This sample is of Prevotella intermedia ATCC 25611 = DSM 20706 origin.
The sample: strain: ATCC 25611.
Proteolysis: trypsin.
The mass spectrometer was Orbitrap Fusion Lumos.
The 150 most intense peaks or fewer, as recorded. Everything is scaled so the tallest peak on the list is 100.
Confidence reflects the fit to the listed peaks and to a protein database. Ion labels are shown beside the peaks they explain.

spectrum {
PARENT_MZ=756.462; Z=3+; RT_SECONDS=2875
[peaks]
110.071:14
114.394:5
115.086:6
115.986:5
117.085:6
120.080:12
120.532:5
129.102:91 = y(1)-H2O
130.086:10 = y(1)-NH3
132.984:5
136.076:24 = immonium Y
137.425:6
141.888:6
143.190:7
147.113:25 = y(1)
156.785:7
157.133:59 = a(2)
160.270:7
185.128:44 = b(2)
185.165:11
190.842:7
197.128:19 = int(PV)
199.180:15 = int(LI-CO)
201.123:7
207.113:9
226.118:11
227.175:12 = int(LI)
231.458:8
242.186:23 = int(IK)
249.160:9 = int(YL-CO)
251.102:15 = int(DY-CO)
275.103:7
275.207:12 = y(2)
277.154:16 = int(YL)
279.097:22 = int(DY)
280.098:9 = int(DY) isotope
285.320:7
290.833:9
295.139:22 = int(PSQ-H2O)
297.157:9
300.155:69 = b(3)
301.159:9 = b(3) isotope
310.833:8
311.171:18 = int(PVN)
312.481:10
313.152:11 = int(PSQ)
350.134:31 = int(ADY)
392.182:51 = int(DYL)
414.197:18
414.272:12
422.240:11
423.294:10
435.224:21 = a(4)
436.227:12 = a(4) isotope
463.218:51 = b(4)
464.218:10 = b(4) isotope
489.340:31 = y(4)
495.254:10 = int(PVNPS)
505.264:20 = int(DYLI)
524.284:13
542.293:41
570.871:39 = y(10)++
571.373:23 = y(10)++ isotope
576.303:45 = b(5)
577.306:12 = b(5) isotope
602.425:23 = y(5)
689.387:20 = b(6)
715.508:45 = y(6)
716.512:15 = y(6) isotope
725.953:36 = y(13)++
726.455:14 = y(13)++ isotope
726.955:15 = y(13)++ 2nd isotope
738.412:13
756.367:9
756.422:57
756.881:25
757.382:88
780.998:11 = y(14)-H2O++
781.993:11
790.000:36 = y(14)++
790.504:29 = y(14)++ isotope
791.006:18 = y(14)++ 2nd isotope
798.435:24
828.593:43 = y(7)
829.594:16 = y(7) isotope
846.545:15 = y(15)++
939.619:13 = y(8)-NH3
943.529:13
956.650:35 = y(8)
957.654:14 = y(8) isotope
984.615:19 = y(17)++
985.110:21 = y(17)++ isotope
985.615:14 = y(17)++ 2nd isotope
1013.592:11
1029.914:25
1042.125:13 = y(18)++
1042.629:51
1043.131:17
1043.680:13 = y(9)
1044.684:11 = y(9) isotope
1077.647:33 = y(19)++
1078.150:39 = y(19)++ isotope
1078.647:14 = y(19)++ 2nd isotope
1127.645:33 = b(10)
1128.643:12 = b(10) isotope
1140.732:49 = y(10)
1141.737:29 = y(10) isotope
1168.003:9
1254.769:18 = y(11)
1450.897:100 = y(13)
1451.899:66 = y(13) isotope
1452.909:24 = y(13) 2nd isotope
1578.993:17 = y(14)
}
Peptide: IADYLIKPVNPSQILLTLKK
Certainty: confident, 99%
PTMs: none
Chemical formula: C107H183N25O28
Calculated mass: 2266.3664 Da
Explained intensity: 74%
Backbone bonds with an ion: 17 of 19
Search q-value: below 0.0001
Measured neutral mass: 2266.364 Da